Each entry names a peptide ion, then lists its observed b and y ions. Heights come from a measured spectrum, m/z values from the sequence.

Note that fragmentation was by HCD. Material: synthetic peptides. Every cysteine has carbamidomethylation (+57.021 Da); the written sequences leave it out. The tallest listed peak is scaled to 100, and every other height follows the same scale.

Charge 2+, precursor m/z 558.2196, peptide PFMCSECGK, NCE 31
147.113 [12] y1
204.134 [9] y2
245.128 [47] b2
364.165 [27] y3
376.169 [8] b3
493.208 [7] y4
509.693 [2] y8++
536.200 [2] b4
580.240 [23] y5
740.270 [50] y6
871.311 [100] y7
1018.379 [69] y8

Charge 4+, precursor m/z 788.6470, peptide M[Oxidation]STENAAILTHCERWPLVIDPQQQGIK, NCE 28
147.113 [30] y1
159.113 [5] y3++
235.075 [30] b2
260.197 [8] y2
317.218 [10] y3
399.727 [27] y7++
445.277 [8] y4
457.241 [8] y8++
513.783 [5] y9++
573.336 [5] y5
593.282 [8] b11++
676.321 [5] b17+++
702.030 [5] y17+++
721.282 [5] b7
761.425 [8] y13++
773.407 [35] y19+++
798.447 [100] y7
811.102 [8] y20+++
834.781 [15] y21+++
858.460 [10] y22+++
896.474 [22] y23+++
913.474 [27] y8
939.489 [12] y24+++
964.797 [45] b25+++
973.171 [32] y25+++
984.012 [12] y16++
1002.182 [12] y26+++
1026.558 [20] y9
1052.542 [35] y17++
1063.511 [8] b18++
1103.065 [10] y18++
1125.626 [5] y10
1159.607 [12] y19++
1216.149 [8] y20++
1251.668 [8] y21++
1344.208 [5] y23++

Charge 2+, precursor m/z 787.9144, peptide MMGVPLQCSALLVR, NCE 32
175.119 [5] y1
263.088 [24] b2
274.187 [2] y2
320.110 [43] b3
387.271 [3] y3
419.178 [4] b4
473.761 [2] y8++
500.355 [2] y4
571.393 [2] y5
578.829 [20] y10++
658.425 [5] y6
818.455 [13] y7
946.514 [14] y8
1059.598 [7] y9
1156.651 [100] y10
1312.741 [6] y12

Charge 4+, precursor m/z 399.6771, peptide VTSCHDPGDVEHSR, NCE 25
175.119 [3] y1
200.109 [10] y3++
201.123 [11] b2
262.151 [8] y2
264.630 [4] y4++
299.479 [3] y8+++
314.164 [16] y5++
350.640 [1] b6++
371.678 [3] y6++
383.508 [10] y10+++
399.210 [30] y3
400.188 [3] y7++
436.851 [15] y11+++
448.186 [2] b4
448.715 [62] y8++
465.862 [61] y12+++
485.190 [3] b9++
499.544 [100] y13+++
506.228 [9] y9++
528.253 [25] y4
574.758 [19] y10++
627.321 [8] y5
654.773 [7] y11++
698.289 [3] y12++
742.348 [4] y6
799.369 [5] y7
896.422 [9] y8
969.373 [2] b9
1011.449 [1] y9

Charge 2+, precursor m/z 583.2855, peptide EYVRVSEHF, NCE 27
166.086 [24] y1
293.113 [5] b2
303.145 [24] y2
437.233 [4] y7++
500.746 [100] b8++
518.764 [15] y8++
548.283 [5] b4
647.351 [6] b5
734.383 [9] b6
863.426 [99] b7
873.458 [8] y7
1000.485 [16] b8

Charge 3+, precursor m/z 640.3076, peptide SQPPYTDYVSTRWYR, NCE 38
175.119 [24] y1
216.098 [40] b2
338.182 [3] y2
434.725 [2] y6++
484.259 [3] y7++
524.262 [8] y3
565.791 [61] y8++
623.304 [12] y9++
673.828 [37] y10++
680.363 [1] y4
755.360 [46] y11++
781.410 [1] y5
803.886 [100] y12++
852.412 [51] y13++
868.442 [4] y6
967.511 [2] y7
1130.574 [5] y8
1346.649 [2] y10

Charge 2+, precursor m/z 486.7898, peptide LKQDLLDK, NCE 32
147.113 [29] y1
242.186 [26] b2
262.140 [33] y2
370.245 [11] b3
375.224 [15] y3
430.248 [66] y7++
485.272 [7] b4
488.308 [21] y4
598.356 [7] b5
603.335 [25] y5
711.440 [5] b6
731.393 [100] y6
826.467 [5] b7
859.488 [19] y7